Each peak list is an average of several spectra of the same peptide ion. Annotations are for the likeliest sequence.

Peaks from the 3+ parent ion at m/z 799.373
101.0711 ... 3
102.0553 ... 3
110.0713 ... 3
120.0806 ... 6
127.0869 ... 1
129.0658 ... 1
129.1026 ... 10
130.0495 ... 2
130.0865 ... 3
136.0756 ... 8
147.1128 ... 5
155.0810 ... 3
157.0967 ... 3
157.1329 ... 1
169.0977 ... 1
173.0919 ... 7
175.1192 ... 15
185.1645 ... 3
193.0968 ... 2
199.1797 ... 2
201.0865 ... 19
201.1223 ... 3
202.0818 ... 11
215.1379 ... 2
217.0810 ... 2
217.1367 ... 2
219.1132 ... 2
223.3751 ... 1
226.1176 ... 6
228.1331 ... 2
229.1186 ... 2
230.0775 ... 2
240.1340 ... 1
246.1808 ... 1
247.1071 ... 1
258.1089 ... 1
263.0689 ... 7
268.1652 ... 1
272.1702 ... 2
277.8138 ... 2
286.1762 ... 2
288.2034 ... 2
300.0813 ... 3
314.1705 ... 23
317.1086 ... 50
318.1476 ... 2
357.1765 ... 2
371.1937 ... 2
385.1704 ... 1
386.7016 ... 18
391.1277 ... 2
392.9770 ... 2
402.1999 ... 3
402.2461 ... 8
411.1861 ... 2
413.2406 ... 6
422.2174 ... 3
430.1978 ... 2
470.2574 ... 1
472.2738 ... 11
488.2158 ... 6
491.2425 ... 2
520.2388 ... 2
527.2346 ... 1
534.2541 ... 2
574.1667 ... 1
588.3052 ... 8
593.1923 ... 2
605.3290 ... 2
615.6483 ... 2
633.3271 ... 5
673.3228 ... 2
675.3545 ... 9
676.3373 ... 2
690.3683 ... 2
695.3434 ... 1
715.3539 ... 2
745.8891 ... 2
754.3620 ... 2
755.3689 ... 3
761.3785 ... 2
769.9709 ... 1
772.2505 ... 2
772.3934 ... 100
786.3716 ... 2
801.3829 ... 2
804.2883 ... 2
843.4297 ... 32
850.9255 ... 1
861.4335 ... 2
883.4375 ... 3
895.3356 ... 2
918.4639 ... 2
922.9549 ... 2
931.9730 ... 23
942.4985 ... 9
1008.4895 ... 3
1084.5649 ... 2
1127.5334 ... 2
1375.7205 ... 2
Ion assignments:
| m/z | ion |
|---|---|
| 175.1192 | y1+ +R |
| 402.2461 | y4+ +GAV |
| 588.3052 | y6+ +GE |
| 675.3545 | y7+ +S |
| 772.3934 | y8+ +P |
| 386.7016 | y8++ |
| 843.4297 | y9+ +A |
| 422.2174 | y9++ |
| 942.4985 | y10+ +V |
| 201.0865 | b2+ +AE |
| 314.1705 | b3+ +I |
| 413.2406 | b4+ +V |
| 470.2574 | b5+ +G |
| 633.3271 | b6+ +Y |
| 761.3785 | b8+ +GA |
| 755.3689 | y8-NH3+ |
| 173.0919 | a2+ |
| 286.1762 | a3+ |
| 605.3290 | a6+ |
| 101.0711 | GA-CO internal |
| 129.0658 | GA internal |
| 129.1026 | VG-CO internal |
| 157.0967 | VG internal |
| 169.0977 | AP internal |
| 219.1132 | M[Oxidation]V-CO internal |
| 228.1331 | GAV internal |
| 247.1071 | M[Oxidation]V internal |
| 258.1089 | EGA internal |
| 263.0689 | DM[Oxidation] internal |
| 268.1652 | VAP internal |
| 318.1476 | M[Oxidation]VA internal |
| 357.1765 | EGAV internal |
| 391.1277 | GADM[Oxidation] internal |
| 102.0553 | immonium E |
| 136.0756 | immonium Y |
Top candidate: AEIVGYGATSDGADM[Oxidation]VAPSGEGAVR (99%)
Monoisotopic mass: 2395.0962 Da; Bonds covered: 13 of 24; Order taken from the database: A1-E2, G7-A8, T9-M15, G20-E21, G22-V24

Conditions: Origin (species): Escherichia coli. Frag. method: HCD.